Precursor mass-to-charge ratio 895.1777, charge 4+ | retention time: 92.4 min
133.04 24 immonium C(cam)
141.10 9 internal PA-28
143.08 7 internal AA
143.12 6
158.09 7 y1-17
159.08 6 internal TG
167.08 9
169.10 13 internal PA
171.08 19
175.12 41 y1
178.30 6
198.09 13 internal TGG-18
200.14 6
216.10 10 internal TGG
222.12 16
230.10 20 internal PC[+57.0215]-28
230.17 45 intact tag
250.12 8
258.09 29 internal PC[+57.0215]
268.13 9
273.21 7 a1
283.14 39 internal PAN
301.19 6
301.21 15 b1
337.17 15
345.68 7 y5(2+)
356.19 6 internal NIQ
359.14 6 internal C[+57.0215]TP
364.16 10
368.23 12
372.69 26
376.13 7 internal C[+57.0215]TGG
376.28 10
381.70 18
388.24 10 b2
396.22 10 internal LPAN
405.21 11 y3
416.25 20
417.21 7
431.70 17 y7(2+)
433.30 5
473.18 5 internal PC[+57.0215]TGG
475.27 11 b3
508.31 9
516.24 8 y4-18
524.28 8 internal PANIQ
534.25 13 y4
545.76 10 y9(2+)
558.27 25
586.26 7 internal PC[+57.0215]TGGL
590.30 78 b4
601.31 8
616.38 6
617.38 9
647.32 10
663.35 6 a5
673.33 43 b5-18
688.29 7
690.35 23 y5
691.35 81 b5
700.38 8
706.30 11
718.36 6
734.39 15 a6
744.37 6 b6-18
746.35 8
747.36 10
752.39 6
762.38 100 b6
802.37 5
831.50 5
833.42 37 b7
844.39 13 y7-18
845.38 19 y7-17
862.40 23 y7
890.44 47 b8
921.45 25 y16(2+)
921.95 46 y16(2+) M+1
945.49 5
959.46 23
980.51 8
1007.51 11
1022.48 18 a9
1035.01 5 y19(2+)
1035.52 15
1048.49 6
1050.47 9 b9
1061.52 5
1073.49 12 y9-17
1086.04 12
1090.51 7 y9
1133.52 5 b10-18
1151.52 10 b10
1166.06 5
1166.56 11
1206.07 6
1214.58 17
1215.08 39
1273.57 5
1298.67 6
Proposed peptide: [+229.1629]-ASSDTAAGC[+57.0215]TPC[+57.0215]TGGLPANIQLDIDGDRETER
Posterior probability: 0.99
Elemental formula: C141[13C]4H238N43[15N]O57S2 | Precursor error: +5.4 ppm | Explained intensity: 67% | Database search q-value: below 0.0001 | From protein: Ras GTPase-activating protein 3 (Rasa3, Q60790) | Observed mass: 3576.682 Da

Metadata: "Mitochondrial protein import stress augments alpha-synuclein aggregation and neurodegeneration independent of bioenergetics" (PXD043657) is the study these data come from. The sample was taken from Mus musculus. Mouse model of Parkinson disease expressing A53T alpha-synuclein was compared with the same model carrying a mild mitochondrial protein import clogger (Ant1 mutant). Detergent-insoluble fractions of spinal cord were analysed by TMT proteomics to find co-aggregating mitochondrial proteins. Proteins were proteolysed with trypsin. Acquisition instrument: Orbitrap Fusion Lumos.